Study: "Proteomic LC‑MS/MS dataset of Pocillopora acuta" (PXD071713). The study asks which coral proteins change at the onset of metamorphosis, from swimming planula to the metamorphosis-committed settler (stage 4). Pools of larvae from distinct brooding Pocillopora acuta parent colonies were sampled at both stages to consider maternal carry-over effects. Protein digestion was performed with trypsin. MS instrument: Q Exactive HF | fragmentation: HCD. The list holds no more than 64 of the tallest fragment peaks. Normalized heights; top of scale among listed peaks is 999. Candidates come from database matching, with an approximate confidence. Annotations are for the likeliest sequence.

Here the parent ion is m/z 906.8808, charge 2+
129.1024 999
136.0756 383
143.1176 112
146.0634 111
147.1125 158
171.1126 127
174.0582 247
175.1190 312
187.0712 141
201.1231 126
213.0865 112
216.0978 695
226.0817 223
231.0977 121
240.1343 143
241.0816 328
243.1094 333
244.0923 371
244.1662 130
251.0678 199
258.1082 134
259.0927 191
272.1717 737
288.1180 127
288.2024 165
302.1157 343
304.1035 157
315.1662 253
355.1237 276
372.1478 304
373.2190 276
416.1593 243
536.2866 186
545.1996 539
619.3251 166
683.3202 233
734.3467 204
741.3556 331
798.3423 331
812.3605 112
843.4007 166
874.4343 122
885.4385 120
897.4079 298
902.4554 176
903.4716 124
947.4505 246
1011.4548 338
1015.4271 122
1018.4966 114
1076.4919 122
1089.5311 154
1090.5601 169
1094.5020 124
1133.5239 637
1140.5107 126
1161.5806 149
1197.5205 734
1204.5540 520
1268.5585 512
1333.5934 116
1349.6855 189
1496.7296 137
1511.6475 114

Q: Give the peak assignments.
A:
136.0756  Imm-Y
146.0634  a1
174.0582  b1
175.1190  y1
258.1082  int. EAG
272.1717  y2
302.1157  b2
373.2190  y3
416.1593  b3
536.2866  y4
545.1996  b4
683.3202  y5
734.3467  y6-64
798.3423  y6
897.4079  y7
1011.4548  y8
1015.4271  b9
1133.5239  y10-64
1140.5107  y9
1197.5205  y10
1204.5540  y11-64
1268.5585  y11
1333.5934  y12-64
1511.6475  y13

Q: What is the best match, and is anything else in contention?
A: (ac)-MQNEAGENVDM(ox)YTPR, probability 99%

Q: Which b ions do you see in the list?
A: b1, b2, b3, b4 and b9.

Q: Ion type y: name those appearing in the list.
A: y1, y2, y3, y4, y5, y6, y7, y8, y9, y10, y11 and y13.